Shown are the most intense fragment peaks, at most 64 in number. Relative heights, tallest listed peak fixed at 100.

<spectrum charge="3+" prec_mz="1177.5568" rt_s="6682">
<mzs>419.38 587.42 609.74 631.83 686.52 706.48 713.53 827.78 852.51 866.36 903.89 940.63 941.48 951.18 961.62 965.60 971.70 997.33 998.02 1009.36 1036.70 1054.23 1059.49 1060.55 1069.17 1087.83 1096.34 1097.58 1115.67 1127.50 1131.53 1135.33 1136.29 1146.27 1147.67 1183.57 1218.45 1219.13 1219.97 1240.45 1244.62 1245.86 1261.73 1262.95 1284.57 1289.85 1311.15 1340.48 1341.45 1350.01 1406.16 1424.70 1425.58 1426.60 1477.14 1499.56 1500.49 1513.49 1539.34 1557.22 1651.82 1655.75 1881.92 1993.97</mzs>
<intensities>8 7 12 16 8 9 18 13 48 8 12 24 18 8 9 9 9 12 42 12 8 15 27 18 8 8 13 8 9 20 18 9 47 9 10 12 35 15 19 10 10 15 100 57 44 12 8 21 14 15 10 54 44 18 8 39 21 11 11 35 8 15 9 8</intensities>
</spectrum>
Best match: WNYDGSSTGQAPGEDSEVILYPQAIFK[Carbamyl]DPFR
Confidence: 0.40
Neutral mass: 3529.649 Da
Fragment assignments: y10 at 1261.73 | y11 at 1424.70 | y6 at 852.51 | y11 13C at 1425.58 | b27^2 at 1499.56 | y21^2 at 1218.45 | b25^2 at 1340.48 | b20^2 at 1054.23 | b10 at 1096.34 | b19^2 at 997.33 | y10-NH3 at 1244.62 | y9-NH3 at 1147.67 | y7 at 965.60 | y30^3 at 1115.67 | y8 at 1036.70 | b19 at 1993.97 | y3 at 419.38 | y27^2 at 1477.14 | y23^2 at 1311.15

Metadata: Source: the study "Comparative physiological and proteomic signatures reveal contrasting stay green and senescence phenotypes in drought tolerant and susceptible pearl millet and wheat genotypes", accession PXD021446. The study's record names Triticum aestivum and [Pennisetum] glaucum subsp. monodii. Comparative physiological and proteomic study of drought stress responses in drought-tolerant and susceptible genotypes of pearl millet (843-22B, ICTP8203) and wheat (White Fife, TRI 5630). Roots, leaves and seeds were collected from well-watered control and drought-stressed plants with four biological replicates per condition to define stay-green and senescence proteome signatures. Sample conditions: extract: total protein, SDS-PAGE pre-fractionated, in-gel tryptic digest. Enzymatic digestion was performed using trypsin. MS instrument: LTQ Orbitrap Elite | fragmentation: CID. Fragment masses are of low resolution, good to about 0.5 m/z.